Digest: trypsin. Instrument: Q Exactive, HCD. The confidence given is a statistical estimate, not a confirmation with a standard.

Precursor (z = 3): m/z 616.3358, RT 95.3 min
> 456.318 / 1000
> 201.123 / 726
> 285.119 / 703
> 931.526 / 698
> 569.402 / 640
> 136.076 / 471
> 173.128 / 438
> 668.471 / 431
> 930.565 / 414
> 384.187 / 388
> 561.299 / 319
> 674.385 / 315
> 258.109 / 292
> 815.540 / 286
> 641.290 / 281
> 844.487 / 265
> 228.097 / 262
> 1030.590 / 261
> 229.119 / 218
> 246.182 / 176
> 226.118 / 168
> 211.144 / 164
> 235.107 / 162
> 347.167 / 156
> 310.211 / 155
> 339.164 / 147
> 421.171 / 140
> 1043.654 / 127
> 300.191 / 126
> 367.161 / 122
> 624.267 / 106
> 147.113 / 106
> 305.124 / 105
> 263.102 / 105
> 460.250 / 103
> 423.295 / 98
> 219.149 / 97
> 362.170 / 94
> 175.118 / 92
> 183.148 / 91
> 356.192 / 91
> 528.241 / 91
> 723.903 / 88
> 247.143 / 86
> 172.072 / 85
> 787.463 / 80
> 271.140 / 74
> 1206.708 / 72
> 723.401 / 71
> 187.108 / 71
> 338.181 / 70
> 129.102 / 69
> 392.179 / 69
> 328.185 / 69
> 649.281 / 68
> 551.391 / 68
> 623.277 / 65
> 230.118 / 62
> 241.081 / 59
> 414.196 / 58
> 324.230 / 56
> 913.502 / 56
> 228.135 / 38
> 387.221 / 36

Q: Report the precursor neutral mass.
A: That works out to 1845.986 Da: (m/z − 1.00728) × 3.

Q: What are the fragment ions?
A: y1-H2O (129.102), imm Y (136.076), y1 (147.113), internal NG (172.072), internal LP-CO (183.148), internal LD-CO (201.123), internal LP (211.144), internal FV-CO (219.149), b2 (228.097), internal VQ (228.135), internal LD (229.119), internal DF-CO (235.107), y2 (246.182), internal FV (247.143), internal QE (258.109), internal DF (263.102), internal NGV (271.140), b3 (285.119), internal VLP (310.211), internal LPL (324.230), a4 (356.192), internal DFV (362.170), b4-NH3 (367.161), b4 (384.187), internal YLD (392.179), internal GVQE (414.196), internal QEY (421.171), internal VLPL (423.295), y4 (456.318), y5 (569.402), b6-H2O (623.277), b6-NH3 (624.267), b6 (641.290), y6 (668.471), y12-H2O^2 (723.401), y12-NH3^2 (723.903), y7 (815.540), y8 (930.565), y9 (1043.654), y10 (1206.708)

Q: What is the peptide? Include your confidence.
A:
1) [Acetyl]-ANGVQEYLDFVLPLVK (prob. 99%)

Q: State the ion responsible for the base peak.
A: m/z 456.318 is assigned as y4, that is, the last 4 residues (PLVK), charge 1+.

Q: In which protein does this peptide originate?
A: Inositol-1-monophosphatase (PSYICH_LOCUS10373, A0A9P0D358), residues 2 to 17.

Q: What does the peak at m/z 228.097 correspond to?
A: For m/z 228.097, the assignment is b2: the first 2 residues (AN), charge 1+.